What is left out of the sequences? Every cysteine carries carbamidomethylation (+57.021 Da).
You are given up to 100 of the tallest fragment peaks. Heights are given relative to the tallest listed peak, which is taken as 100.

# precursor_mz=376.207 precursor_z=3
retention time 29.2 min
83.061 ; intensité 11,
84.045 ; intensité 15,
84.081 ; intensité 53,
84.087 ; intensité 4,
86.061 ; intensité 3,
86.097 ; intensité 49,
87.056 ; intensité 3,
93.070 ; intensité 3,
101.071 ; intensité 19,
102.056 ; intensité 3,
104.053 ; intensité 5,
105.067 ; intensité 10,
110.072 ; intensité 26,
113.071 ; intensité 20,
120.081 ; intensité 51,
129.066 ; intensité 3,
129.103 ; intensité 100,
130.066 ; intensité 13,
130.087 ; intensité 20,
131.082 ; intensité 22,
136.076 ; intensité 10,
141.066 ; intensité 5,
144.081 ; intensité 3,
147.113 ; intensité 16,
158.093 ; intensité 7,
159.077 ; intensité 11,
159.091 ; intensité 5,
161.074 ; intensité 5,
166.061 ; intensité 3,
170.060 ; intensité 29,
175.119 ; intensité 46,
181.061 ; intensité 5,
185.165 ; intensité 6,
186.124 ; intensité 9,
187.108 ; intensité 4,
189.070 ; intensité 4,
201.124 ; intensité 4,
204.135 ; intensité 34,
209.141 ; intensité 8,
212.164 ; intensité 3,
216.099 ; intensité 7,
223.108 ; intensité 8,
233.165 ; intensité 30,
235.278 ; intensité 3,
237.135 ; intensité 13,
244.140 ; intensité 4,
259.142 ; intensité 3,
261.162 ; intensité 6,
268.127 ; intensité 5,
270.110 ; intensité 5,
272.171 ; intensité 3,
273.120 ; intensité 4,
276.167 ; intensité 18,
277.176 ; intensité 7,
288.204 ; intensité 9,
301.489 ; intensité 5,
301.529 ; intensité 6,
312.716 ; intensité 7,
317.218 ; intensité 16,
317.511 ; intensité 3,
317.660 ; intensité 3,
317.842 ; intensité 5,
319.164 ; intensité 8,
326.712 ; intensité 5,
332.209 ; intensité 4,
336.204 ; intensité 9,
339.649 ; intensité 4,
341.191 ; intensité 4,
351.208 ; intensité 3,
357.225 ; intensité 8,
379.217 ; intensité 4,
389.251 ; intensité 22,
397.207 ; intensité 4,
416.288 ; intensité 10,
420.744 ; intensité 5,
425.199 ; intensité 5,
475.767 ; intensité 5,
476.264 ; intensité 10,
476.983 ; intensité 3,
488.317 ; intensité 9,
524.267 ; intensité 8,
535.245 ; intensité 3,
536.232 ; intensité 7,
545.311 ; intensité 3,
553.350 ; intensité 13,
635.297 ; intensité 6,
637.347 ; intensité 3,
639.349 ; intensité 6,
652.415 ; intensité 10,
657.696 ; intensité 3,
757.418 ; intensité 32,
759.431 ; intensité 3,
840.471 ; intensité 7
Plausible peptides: {"ASQGMVHVLGK": "99%"}
Mods: none
Chemical formula: C48H83N15O14S
Share of listed intensity explained: 48%
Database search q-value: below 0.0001
Protein: Cell division ATP-binding protein FtsE (ftsE, A0ABY6I836)
Location: 55-65
Protein's organism: Streptomyces peucetius
Order not shown by the fragments: A1-S2, G4-M5
Interpreted peaks:
- Q-NH3 immonium, 84.045
- K-NH3 immonium, 84.081
- L/I immonium, 86.097
- Q immonium, 101.071
- M immonium, 104.053
- H immonium, 110.072
- y1-H2O, 129.103
- y1-NH3, 130.087
- a2, 131.082
- b2-H2O, 141.066
- y1, 147.113
- b2, 159.077
- y2-H2O, 186.124
- y2-NH3, 187.108
- y2, 204.135
- a3, 259.142
- b3-NH3, 270.110
- int(SQG), 273.120
- y5++, 277.176
- y3, 317.218
- y6++, 326.712
- int(VHV), 336.204
- y4, 416.288
- y8++, 420.744
- int(GMVH), 425.199
- y9-NH3++, 476.264
- y5, 553.350
- y6, 652.415
- y8, 840.471
Likely interfering peptide: AGLKPGDVITR, 3+, precursor 376.23. Ions: b2 129.066, y1 175.119, y2 276.167, y3 389.251, y4 488.317, b7 639.349, y7 757.418

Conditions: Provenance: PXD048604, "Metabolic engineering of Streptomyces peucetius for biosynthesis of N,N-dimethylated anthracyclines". Sample source (organism): Streptomyces peucetius subsp. caesius. The protein sample was treated with trypsin for digestion. Instrument used: Q Exactive HF. Fragmentation used: HCD.